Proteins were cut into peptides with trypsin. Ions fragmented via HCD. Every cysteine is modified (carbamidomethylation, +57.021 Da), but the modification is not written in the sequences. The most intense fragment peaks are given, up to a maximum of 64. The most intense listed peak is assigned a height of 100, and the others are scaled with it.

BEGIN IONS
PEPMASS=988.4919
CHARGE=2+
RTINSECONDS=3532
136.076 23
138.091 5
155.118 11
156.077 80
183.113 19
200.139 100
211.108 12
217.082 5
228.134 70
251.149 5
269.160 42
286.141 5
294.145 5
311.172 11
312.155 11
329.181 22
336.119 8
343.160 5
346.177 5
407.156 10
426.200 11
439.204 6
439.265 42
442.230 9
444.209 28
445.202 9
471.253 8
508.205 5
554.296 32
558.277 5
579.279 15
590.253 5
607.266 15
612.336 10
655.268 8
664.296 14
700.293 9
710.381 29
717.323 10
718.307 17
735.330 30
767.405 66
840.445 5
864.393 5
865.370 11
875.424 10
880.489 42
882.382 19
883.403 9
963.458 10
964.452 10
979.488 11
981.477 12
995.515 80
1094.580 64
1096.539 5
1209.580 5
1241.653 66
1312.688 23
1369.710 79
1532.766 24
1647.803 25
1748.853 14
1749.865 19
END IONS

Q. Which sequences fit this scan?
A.
  NLTDYGAFVDLGGVDGLLH, probability 0.99

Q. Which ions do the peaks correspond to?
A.
* 136.076 = imm. Y
* 156.077 = y1
* 200.139 = a2
* 211.108 = b2-NH3
* 217.082 = int TD
* 228.134 = b2
* 251.149 = y2-H2O
* 269.160 = y2
* 286.141 = int DLG
* 311.172 = b3-H2O
* 312.155 = b3-NH3
* 329.181 = b3
* 336.119 = int DYG
* 343.160 = int DLGG
* 407.156 = int DYGA
* 426.200 = b4-H2O
* 439.265 = y4
* 444.209 = b4
* 554.296 = y5
* 579.279 = a5
* 607.266 = b5
* 664.296 = b6
* 710.381 = y7
* 717.323 = b7-H2O
* 718.307 = b7-NH3
* 735.330 = b7
* 767.405 = y8
* 864.393 = b8-H2O
* 865.370 = b8-NH3
* 880.489 = y9
* 963.458 = b9-H2O
* 979.488 = precursor-H2O 2+
* 995.515 = y10
* 1094.580 = y11
* 1209.580 = b11
* 1241.653 = y12
* 1312.688 = y13
* 1369.710 = y14
* 1532.766 = y15
* 1647.803 = y16
* 1748.853 = y17
* 1749.865 = y17 isotope

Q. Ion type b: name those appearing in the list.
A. b2, b3, b4, b5, b6, b7 and b11.

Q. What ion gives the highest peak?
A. At m/z 200.139 the ion is a2, which denotes the first 2 residues (NL), charge 1+, minus CO.

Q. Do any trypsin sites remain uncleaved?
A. No missed sites.